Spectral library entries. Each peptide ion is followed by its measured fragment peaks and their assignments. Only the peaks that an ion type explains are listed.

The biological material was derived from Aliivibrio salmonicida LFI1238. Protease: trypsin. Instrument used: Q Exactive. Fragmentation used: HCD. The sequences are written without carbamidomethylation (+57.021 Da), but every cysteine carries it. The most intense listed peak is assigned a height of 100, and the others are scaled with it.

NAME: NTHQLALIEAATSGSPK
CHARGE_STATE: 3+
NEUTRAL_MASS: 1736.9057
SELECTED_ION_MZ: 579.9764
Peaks
m=129.102 h=33.9 (y1-H2O)
m=130.086 h=11.3 (y1-NH3)
m=143.082 h=5.8 (int. AA)
m=145.061 h=11.3 (int. SG)
m=147.113 h=22.2 (y1)
m=155.081 h=6.5 (int. AT-H2O)
m=173.092 h=12.3 (int. AT)
m=183.076 h=5.9 (int. EA-H2O)
m=185.092 h=7.1 (int. SP)
m=199.180 h=17.4 (int. LI-CO)
m=201.087 h=11.2 (int. EA)
m=215.139 h=16.1 (int. IE-CO)
m=216.098 h=5.7 (b2)
m=226.155 h=18.3 (y2-H2O)
m=227.175 h=8.1 (int. LI)
m=243.134 h=23.3 (int. IE)
m=244.165 h=82.0 (y2)
m=266.124 h=13.3 (int. HQ)
m=313.186 h=5.5 (y3-H2O)
m=314.171 h=6.3 (y3-NH3)
m=315.165 h=6.9 (y7-H2O^2)
m=324.658 h=6.5 (b6-NH3^2)
m=331.197 h=21.7 (y3)
m=333.171 h=5.3 (b6^2)
m=350.684 h=5.9 (y8-H2O^2)
m=353.157 h=10.7 (b3)
m=370.208 h=13.2 (y4-H2O)
m=388.219 h=15.8 (y4)
m=389.714 h=8.2 (b7^2)
m=446.256 h=8.5 (b8^2)
m=450.247 h=5.2 (int. HQLA)
m=457.241 h=5.9 (y5-H2O)
m=475.251 h=37.8 (y5)
m=481.215 h=23.5 (b4)
m=510.777 h=8.0 (b9^2)
m=558.289 h=9.9 (y6-H2O)
m=576.298 h=53.3 (y6)
m=594.300 h=32.7 (b5)
m=629.325 h=13.2 (y7-H2O)
m=647.335 h=55.2 (y7)
m=648.308 h=5.2 (b6-NH3)
m=665.335 h=80.6 (b6)
m=700.360 h=12.7 (y8-H2O)
m=718.372 h=61.6 (y8)
m=750.426 h=8.9 (a7)
m=760.408 h=6.4 (b7-H2O)
m=761.394 h=14.7 (b7-NH3)
m=778.420 h=100.0 (b7)
m=829.405 h=21.7 (y9-H2O)
m=847.414 h=53.4 (y9)
m=891.503 h=16.0 (b8)
m=960.499 h=9.6 (y10)
m=1020.547 h=7.4 (b9)
Confidence in the match: 99%

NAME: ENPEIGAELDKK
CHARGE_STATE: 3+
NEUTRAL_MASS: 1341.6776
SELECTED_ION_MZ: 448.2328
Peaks
m=102.055 h=41.6 (a1)
m=129.102 h=100.0 (y1-H2O)
m=129.594 h=3.4 (y2-NH3^2)
m=130.086 h=20.7 (y1-NH3)
m=147.113 h=36.0 (y1)
m=187.108 h=3.6 (y3-NH3^2)
m=226.082 h=42.1 (b2-H2O)
m=227.066 h=7.3 (b2-NH3)
m=244.093 h=9.9 (b2)
m=258.109 h=3.7 (int. GAE)
m=275.207 h=26.1 (y2)
m=323.136 h=3.5 (b3-H2O)
m=340.186 h=9.0 (int. PEI)
m=352.203 h=7.6 (y6^2)
m=367.205 h=23.7 (y10^3)
m=380.714 h=7.6 (y7^2)
m=390.235 h=9.4 (y3)
m=397.208 h=6.4 (int. PEIG)
m=468.248 h=3.6 (int. PEIGA)
m=492.771 h=4.3 (y9-H2O^2)
m=503.319 h=10.3 (y4)
m=550.304 h=26.3 (y10^2)
m=760.420 h=17.7 (y7)
m=873.503 h=11.7 (y8)
m=1002.544 h=8.5 (y9)
Confidence in the match: 99%

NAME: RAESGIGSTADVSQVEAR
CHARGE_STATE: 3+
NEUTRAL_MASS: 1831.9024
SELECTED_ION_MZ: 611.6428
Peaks
m=145.097 h=4.3 (int. TA-CO)
m=155.081 h=2.3 (int. TA-H2O)
m=158.092 h=4.3 (y1-NH3)
m=159.113 h=2.1 (int. VS-CO)
m=171.076 h=8.8 (int. ST-H2O)
m=173.092 h=5.8 (int. TA)
m=175.119 h=16.8 (y1)
m=187.071 h=2.2 (int. AD)
m=187.108 h=14.3 (int. VS)
m=189.087 h=2.4 (int. ST)
m=215.102 h=4.0 (int. DV)
m=216.098 h=13.8 (int. SQ)
m=229.118 h=2.4 (int. VE)
m=229.130 h=4.0 (y2-NH3)
m=246.156 h=40.8 (y2)
m=270.108 h=4.2 (int. AES-H2O)
m=288.119 h=11.9 (int. AES)
m=292.661 h=4.1 (y5-H2O^2)
m=297.155 h=2.2 (int. VSQ-H2O)
m=307.666 h=5.0 (b6^2)
m=315.166 h=5.2 (int. VSQ)
m=336.177 h=6.7 (b7^2)
m=340.162 h=3.1 (b3-NH3)
m=345.182 h=2.8 (y6^2)
m=357.188 h=9.4 (b3)
m=358.173 h=2.5 (y3-NH3)
m=370.688 h=4.8 (b8-H2O^2)
m=375.151 h=2.8 (int. STAD)
m=375.198 h=24.0 (y3)
m=421.211 h=14.7 (b9-H2O^2)
m=444.219 h=3.7 (b4)
m=456.730 h=7.3 (b10-H2O^2)
m=474.267 h=34.8 (y4)
m=483.230 h=2.9 (b5-H2O)
m=501.241 h=35.8 (b5)
m=514.243 h=5.7 (b11-H2O^2)
m=529.265 h=2.4 (y10-H2O^2)
m=584.314 h=3.5 (y5-H2O)
m=585.298 h=6.1 (y5-NH3)
m=586.332 h=18.9 (a6)
m=602.326 h=22.1 (y5)
m=614.325 h=43.1 (b6)
m=643.351 h=5.0 (a7)
m=671.346 h=41.9 (b7)
m=689.357 h=100.0 (y6)
m=730.385 h=6.7 (a8)
m=740.368 h=17.1 (b8-H2O)
m=758.376 h=16.0 (b8)
m=788.425 h=29.7 (y7)
m=831.432 h=7.2 (a9)
m=841.415 h=15.3 (b9-H2O)
m=859.426 h=9.4 (b9)
m=885.439 h=3.5 (y8-H2O)
m=886.436 h=3.6 (y8-H2O iso1)
m=902.468 h=5.2 (a10)
m=903.452 h=47.5 (y8)
m=930.465 h=6.0 (b10)
m=974.490 h=18.5 (y9)
m=1027.482 h=2.4 (b11-H2O)
m=1045.490 h=49.0 (b11)
m=1075.541 h=4.9 (y10)
m=1144.562 h=2.3 (b12)
m=1231.592 h=2.3 (b13)
Confidence in the match: 99%

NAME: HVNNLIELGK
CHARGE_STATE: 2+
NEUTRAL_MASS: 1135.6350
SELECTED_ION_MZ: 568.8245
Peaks
m=84.045 h=4.9 (Imm-E-H2O)
m=84.081 h=17.3 (Imm-K-NH3)
m=86.097 h=43.3 (Imm-L/I)
m=87.056 h=1.8 (Imm-N)
m=102.055 h=4.4 (Imm-E)
m=110.072 h=100.0 (Imm-H)
m=129.102 h=20.9 (y1-H2O)
m=130.086 h=8.0 (y1-NH3)
m=147.113 h=11.9 (y1)
m=186.124 h=5.1 (y2-H2O)
m=187.108 h=1.8 (y2-NH3)
m=204.134 h=20.7 (y2)
m=209.140 h=29.6 (a2)
m=228.134 h=1.6 (int. NL)
m=229.093 h=3.6 (int. NN)
m=237.134 h=19.2 (b2)
m=289.656 h=2.9 (b5^2)
m=317.218 h=10.6 (y3)
m=333.167 h=2.5 (b3-H2O)
m=342.177 h=5.3 (int. NNL)
m=346.198 h=1.8 (b6^2)
m=428.250 h=2.9 (y4-H2O)
m=446.260 h=4.7 (y4)
m=455.263 h=2.3 (int. NNLI)
m=465.221 h=3.4 (b4)
m=500.295 h=1.4 (y9^2)
m=550.310 h=2.4 (a5)
m=578.304 h=7.1 (b5)
m=663.390 h=1.2 (a6)
m=691.390 h=2.3 (b6)
m=803.407 h=1.5 (b7-NH3)
m=820.433 h=3.9 (b7)
m=900.514 h=5.4 (y8)
m=999.579 h=5.5 (y9)
Confidence in the match: 99%

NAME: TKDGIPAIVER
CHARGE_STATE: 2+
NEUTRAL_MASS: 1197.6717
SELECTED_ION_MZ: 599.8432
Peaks
m=84.045 h=13.9 (Imm-E-H2O)
m=84.081 h=77.5 (Imm-K-NH3)
m=86.097 h=42.3 (Imm-L/I)
m=101.108 h=3.0 (Imm-K)
m=102.055 h=5.8 (Imm-E)
m=112.087 h=3.0 (Imm-R-NH3)
m=158.092 h=3.0 (y1-NH3)
m=175.119 h=29.2 (y1)
m=212.139 h=10.6 (b2-H2O)
m=213.123 h=2.1 (b2-NH3)
m=230.150 h=25.9 (b2)
m=258.145 h=3.3 (b5^2)
m=282.180 h=5.1 (int. IPA)
m=286.140 h=4.6 (int. DGI)
m=301.150 h=1.6 (int. KDG)
m=304.162 h=1.7 (y2)
m=327.166 h=4.8 (b3-H2O)
m=345.176 h=11.7 (b3)
m=381.249 h=2.5 (int. PAIV)
m=402.197 h=3.1 (b4)
m=403.229 h=2.7 (y3)
m=414.234 h=6.4 (int. KDGI)
m=487.287 h=11.6 (a5)
m=497.272 h=2.7 (b5-H2O)
m=515.282 h=9.3 (b5)
m=549.320 h=3.8 (y10^2)
m=587.352 h=1.7 (y5)
m=667.379 h=3.1 (y6-NH3)
m=684.403 h=100.0 (y6)
m=797.491 h=2.7 (y7)
m=854.509 h=16.6 (y8)
m=969.535 h=28.8 (y9)
Confidence in the match: 99%